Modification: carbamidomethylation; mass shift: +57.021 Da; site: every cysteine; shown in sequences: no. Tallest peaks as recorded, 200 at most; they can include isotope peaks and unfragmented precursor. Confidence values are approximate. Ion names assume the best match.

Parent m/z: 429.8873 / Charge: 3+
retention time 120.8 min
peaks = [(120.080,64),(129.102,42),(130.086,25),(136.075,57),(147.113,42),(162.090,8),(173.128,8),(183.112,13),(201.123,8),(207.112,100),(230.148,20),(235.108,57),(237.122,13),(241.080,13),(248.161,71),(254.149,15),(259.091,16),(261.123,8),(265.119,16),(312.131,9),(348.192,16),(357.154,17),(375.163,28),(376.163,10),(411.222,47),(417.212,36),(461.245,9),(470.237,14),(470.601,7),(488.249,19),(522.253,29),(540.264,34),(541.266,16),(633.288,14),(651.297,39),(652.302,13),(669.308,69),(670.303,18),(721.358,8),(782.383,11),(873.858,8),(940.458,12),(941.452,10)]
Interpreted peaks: 120.08 is immonium F, 129.10 is y1-18, 130.09 is y1-17, 136.08 is immonium Y, 147.11 is y1, 173.13 is int. LS-28, 183.11 is int. LS-18, 201.12 is int. LS, 207.11 is a2, 230.15 is y2-18, 235.11 is b2, 237.12 is int. YT-28, 241.08 is int. EE-18, 248.16 is y2, 259.09 is int. EE, 265.12 is int. YT, 348.19 is b3, 411.22 is y3, 417.21 is b4-18, 488.25 is b5-18, 522.25 is y4-18, 540.26 is y4, 541.27 is y4 isotope, 651.30 is y5-18, 652.30 is y5-18 isotope, 669.31 is y5, 782.38 is y6, 940.46 is y8
Proposed sequence: SFLSALEEYTK
Confidence: 0.99
Molecular formula: C59H90N12O20; Theoretical neutral mass: 1286.6394 Da; Bonds covered: 8 of 10; Organism: Homo sapiens; Neutral mass: 1286.640 Da; Termini: one end was not made by the enzyme; Order taken from the database: S1-F2, S4-A5

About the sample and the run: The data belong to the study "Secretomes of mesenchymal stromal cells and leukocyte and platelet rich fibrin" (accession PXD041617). Species of origin: Homo sapiens. Recorded for this sample: material: L-PRF conditioned medium; extract: conditioned medium, 3 kDa ultrafiltration. Digestion protease: trypsin. Instrument: LTQ Orbitrap Elite, HCD.